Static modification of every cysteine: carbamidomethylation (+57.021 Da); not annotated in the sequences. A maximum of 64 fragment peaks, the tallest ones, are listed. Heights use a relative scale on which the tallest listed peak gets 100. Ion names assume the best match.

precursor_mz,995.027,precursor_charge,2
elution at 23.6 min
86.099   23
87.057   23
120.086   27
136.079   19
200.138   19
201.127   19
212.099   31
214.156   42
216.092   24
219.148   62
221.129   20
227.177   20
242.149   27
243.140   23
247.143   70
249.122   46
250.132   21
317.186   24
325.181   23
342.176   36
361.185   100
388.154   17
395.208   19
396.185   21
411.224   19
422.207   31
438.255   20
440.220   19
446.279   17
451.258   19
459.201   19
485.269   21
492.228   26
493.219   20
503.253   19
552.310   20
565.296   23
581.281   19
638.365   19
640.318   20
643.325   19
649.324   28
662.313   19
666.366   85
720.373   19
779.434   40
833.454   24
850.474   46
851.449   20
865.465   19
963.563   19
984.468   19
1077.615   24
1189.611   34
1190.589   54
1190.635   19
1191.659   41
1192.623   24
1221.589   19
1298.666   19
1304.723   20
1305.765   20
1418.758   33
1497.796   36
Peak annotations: 451.258 y3 +YIR, 565.296 y4 +N, 666.366 y5 +T, 779.434 y6 +I, 850.474 y7 +A, 963.563 y8 +L, 1077.615 y9 +N, 1191.659 y10 +N, 1304.723 y11 +L, 1418.758 y12 +N, 247.143 b2 +VF, 361.185 b3 +N, 649.324 y5-NH3, 833.454 y7-NH3, 1497.796 y13-H2O, 1192.623 b11-H2O, 219.148 a2, 342.176 internal NLN, 86.099 imm. L/I
Call: VFNLPNLNNLAITNYIR
Posterior probability: 45%
Next best: VFNLPNLNNLAITNYLR (45%)
Leucine and isoleucine cannot be told apart here.
Neutral mass: 1988.039 Da

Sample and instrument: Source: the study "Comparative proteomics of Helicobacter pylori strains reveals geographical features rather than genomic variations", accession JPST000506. Sample details: organism: Helicobacter pylori. Enzyme: trypsin.